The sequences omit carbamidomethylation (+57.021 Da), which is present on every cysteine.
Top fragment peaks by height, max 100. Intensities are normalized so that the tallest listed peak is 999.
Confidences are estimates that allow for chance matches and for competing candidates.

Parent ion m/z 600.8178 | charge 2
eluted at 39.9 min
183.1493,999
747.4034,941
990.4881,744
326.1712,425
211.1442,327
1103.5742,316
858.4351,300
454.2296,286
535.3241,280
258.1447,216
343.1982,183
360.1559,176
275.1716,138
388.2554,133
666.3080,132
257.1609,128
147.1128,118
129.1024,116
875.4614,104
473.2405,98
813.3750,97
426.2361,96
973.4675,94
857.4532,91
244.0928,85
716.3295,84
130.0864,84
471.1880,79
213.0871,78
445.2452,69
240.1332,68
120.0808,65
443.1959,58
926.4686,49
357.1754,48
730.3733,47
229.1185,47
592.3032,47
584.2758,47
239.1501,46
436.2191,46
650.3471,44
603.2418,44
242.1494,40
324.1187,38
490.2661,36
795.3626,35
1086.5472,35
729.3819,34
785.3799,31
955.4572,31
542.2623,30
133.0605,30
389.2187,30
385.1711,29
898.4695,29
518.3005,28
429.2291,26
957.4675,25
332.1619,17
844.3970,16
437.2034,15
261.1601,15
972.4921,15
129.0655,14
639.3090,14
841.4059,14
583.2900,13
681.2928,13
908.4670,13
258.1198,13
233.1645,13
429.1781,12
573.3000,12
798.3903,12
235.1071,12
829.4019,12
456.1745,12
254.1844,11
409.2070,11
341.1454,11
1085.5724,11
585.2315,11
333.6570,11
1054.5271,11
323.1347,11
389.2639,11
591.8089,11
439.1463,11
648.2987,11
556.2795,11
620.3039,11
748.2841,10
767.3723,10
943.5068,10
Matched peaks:
y1 +K 147.1128
y2 +Q 275.1716
y3 +L 388.2554
y4 +F 535.3241
y5 +D 650.3471
y6 +P 747.4034
y7 +Q 875.4614
y8 +D 990.4881
y9 +L 1103.5742
b2 +PL 211.1442
b3 +D 326.1712
b4 +Q 454.2296
b6 +PD 666.3080
b7 +F 813.3750
b8 +L 926.4686
b9 +Q 1054.5271
y1-H2O 129.1024
y1-NH3 130.0864
y2-H2O 257.1609
y2-NH3 258.1447
y4-NH3 518.3005
y6-NH3 730.3733
y7-H2O 857.4532
y7-NH3 858.4351
y7-H2O++ 429.2291
y8-NH3 973.4675
y9-H2O 1085.5724
y9-NH3 1086.5472
b4-H2O 436.2191
b4-NH3 437.2034
b6-H2O 648.2987
b7-H2O 795.3626
a2 183.1493
a4 426.2361
a7 785.3799
a8 898.4695
precursor-H2O++ 591.8089
precursor-NH3++ 592.3032
internal PD 213.0871
internal LD 229.1185
internal FL-CO 233.1645
internal LQ 242.1494
internal DQ 244.0928
internal FL 261.1601
internal DQP 341.1454
internal LDQ 357.1754
internal PDF 360.1559
internal FLQ 389.2187
internal DQPD 456.1745
internal PDFL 473.2405
Imm-F 120.0808
Leading candidate: PLDQPDFLQK (99%)
Error: +2.0 ppm
Backbone bonds with an ion: 9 of 9
From protein: Stabilizer of axonemal microtubules 4 (SAXO4, Q7Z5V6)
Protein's organism: Homo sapiens
Neutral mass: 1199.621 Da
Residues the ladder does not order: none

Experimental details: The sample originates from Homo sapiens. Fragmented by HCD.